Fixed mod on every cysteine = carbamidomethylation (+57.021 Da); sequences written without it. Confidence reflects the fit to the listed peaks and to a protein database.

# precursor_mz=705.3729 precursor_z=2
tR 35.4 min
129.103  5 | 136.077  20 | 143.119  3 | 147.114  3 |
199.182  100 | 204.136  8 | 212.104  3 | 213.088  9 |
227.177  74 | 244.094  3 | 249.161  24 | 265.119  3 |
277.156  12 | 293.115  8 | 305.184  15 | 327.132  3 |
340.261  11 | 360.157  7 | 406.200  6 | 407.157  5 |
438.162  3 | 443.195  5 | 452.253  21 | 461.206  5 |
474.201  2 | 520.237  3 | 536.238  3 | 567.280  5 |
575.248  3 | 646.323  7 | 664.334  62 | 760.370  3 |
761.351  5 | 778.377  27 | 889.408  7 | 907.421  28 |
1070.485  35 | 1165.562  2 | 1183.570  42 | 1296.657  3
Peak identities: y1 +K at 147.114; y2 +G at 204.136; y3 +T at 305.184; y4 +F at 452.253; y5 +N(deam) at 567.280; y6 +P at 664.334; y7 +N at 778.377; y8 +E at 907.421; y9 +Y at 1070.485; y10 +L at 1183.570; y11 +I at 1296.657; b2 +II at 227.177; b3 +L at 340.261; y1-H2O at 129.103; y6-H2O at 646.323; y7-H2O at 760.370; y7-NH3 at 761.351; y8-H2O at 889.408; y10-H2O at 1165.562; a2 at 199.182; internal NP at 212.104; internal PN(deam) at 213.088; internal EN at 244.094; internal LY-CO at 249.161; internal YE-CO at 265.119; internal LY at 277.156; internal YE at 293.115; internal NPN(deam) at 327.132; internal PN(deam)F at 360.157; internal LYE at 406.200; internal YEN at 407.157; internal PN(deam)FT at 461.206; internal NPN(deam)F at 474.201; immonium Y at 136.077
Candidates:
1) IILYENPN(deam)FTGK (prob. 99%)
Modified residues: deamidation on N8
Elemental formula: C66H100N14O20
Precursor mass error: +5.3 ppm
Share of listed intensity explained: 97%
Cleavages seen: 11 of 11
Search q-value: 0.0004
Protein match: Beta-crystallin B2 (CRYBB2, P43320)
Protein positions: 109-120
Protein's organism: Homo sapiens
Neutral mass: 1408.731 Da
Order not fixed by the main ion series: none

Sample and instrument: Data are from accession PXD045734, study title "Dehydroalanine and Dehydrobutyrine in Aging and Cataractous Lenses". Sampled organism(s): Homo sapiens. Experimental condition: material: lens fiber cells; extract: urea-insoluble fraction. Digestion of the proteins employed trypsin. Which instrument and fragmentation? Q Exactive and HCD.